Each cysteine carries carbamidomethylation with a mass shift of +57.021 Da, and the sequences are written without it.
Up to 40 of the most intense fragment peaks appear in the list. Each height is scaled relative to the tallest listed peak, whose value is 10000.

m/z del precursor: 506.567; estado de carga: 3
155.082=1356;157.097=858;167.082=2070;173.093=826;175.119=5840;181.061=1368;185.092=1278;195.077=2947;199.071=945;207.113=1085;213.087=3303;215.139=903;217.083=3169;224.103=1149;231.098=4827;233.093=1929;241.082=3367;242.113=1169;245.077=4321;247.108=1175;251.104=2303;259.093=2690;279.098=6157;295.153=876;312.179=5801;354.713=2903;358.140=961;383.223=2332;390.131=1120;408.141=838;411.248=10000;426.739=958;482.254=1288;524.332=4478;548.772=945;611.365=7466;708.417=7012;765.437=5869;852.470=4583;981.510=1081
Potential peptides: {"EEYDESGPSIVHR": "99%"}
Mods: none
Monoisotopic mass: 1516.6794 Da
Matched intensity: 87%
Backbone bonds with an ion: 11 of 12
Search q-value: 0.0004
Residues the ladder does not order: none
Explained peaks:
y3	411.248
y5	611.365
y6	708.417
internal YD	279.098
y7	765.437
y1	175.119
y2	312.179
a2	231.098
y8	852.470
y4	524.332
internal DE	245.077
b2-H2O	241.082
internal ES	217.083
y6²⁺	354.713
b2	259.093
y7²⁺	383.223
internal YD-CO	251.104
internal PS-H2O	167.082
internal GP	155.082
y9-H2O²⁺	482.254
internal PS	185.092
internal SGP	242.113
internal SGP-H2O	224.103
internal EYD-H2O	390.131
y9	981.510
y8²⁺	426.739
internal ES-H2O	199.071
y10²⁺	548.772
y2-NH3	295.153
internal PS-CO	157.097
internal EYD	408.141

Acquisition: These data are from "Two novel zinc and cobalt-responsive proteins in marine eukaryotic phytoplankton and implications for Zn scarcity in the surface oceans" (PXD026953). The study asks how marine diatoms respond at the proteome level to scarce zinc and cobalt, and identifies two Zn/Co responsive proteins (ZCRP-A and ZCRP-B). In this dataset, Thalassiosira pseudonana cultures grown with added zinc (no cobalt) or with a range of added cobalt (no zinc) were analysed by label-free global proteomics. Enzyme used for proteolysis: trypsin. Acquisition instrument: Q Exactive.